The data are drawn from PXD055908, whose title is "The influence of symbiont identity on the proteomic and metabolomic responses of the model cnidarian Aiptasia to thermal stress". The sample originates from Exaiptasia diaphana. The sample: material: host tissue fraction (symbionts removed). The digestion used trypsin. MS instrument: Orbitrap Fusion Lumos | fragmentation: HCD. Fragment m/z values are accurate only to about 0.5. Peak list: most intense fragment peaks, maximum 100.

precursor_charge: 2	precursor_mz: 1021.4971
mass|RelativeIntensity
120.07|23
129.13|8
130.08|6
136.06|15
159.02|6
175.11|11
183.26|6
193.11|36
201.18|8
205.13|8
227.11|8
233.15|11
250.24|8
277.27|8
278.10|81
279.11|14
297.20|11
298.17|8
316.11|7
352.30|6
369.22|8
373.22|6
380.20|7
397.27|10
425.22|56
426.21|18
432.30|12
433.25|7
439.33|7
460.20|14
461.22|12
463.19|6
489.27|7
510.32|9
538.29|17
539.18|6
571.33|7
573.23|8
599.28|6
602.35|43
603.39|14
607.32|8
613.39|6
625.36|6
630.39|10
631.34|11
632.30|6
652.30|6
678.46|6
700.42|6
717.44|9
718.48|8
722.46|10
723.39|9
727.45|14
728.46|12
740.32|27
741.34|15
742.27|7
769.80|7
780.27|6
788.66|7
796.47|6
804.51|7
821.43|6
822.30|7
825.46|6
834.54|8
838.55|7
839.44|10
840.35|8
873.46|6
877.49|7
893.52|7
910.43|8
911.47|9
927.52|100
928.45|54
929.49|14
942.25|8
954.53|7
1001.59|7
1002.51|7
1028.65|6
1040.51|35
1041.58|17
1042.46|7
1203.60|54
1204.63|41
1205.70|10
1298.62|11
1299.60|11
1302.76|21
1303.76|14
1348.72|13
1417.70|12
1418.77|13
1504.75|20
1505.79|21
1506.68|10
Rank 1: [Carbamidomethyl]-YGFISDVYIPLDYYTR [likely, 80%]; or something else [unlikely, 20%]
Observed mass: 2040.980 Da
Interpreted peaks: 120.07: immonium F, 136.06: immonium Y, 175.11: y1, 193.11: a1, 250.24: a2, 278.10: b2, 397.27: a3, 425.22: b3, 426.21: b3 M+1, 439.33: y3, 510.32: a4, 538.29: b4, 539.18: b4 M+1, 602.35: y4, 603.39: y4 M+1, 607.32: b5-H2O, 625.36: b5, 717.44: y5, 722.46: b6-H2O, 740.32: b6, 741.34: b6 M+1, 821.43: b7-H2O, 839.44: b7, 910.43: y7-NH3, 911.47: y15²⁺, 927.52: y7, 928.45: y7 M+1, 1002.51: b8, 1040.51: y8, 1041.58: y8 M+1, 1203.60: y9, 1204.63: y9 M+1, 1302.76: y10, 1303.76: y10 M+1, 1417.70: y11, 1418.77: y11 M+1, 1504.75: y12, 1505.79: y12 M+1